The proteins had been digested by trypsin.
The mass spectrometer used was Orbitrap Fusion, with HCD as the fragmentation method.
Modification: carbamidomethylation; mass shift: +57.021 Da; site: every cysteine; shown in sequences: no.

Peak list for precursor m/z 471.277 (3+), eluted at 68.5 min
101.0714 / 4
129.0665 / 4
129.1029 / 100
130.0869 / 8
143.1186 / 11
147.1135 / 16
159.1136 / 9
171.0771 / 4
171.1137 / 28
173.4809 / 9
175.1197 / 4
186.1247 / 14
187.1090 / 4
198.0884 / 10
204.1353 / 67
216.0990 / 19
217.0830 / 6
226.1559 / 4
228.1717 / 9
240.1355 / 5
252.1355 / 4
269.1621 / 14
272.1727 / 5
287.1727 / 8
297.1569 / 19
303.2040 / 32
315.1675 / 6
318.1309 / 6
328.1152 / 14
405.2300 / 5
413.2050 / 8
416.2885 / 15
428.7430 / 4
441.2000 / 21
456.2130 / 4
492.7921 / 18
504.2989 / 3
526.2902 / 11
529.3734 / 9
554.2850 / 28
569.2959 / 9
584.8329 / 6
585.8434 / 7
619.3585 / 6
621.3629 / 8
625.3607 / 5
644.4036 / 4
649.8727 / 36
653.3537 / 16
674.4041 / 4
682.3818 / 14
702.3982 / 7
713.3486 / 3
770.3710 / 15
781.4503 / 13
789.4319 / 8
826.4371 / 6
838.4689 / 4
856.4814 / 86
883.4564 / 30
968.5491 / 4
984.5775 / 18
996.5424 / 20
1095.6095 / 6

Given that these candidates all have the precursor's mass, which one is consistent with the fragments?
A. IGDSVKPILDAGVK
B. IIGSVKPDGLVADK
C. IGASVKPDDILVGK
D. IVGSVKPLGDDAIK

(C)

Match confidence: 0.99
Ion assignments:
* 129.1029 = y1-H2O
* 856.4814 = y8
* 204.1353 = y2
* 649.8727 = y13 2+
* 303.2040 = y3
* 883.4564 = b9
* 171.1137 = b2
* 554.2850 = PDDIL internal
* 441.2000 = PDDI internal
* 996.5424 = b10
* 216.0990 = GAS internal
* 984.5775 = y9
* 492.7921 = y9 2+
* 147.1135 = y1
* 653.3537 = PDDILV internal
* 416.2885 = y4
* 186.1247 = y2-H2O
* 328.1152 = PDD internal
* 143.1186 = a2
* 198.0884 = GAS-H2O internal
* 529.3734 = y5
* 228.1717 = VK internal
* 130.0869 = y1-NH3
* 621.3629 = y12 2+
* 585.8434 = y11 2+
* 315.1675 = GASV internal
* 187.1090 = y2-NH3
* 129.0665 = GA internal
* 101.0714 = GA-CO internal
* 644.4036 = y6
* 428.7430 = y8 2+
* 226.1559 = KP internal
* 838.4689 = y8-H2O
* 456.2130 = KPDD internal
* 968.5491 = a10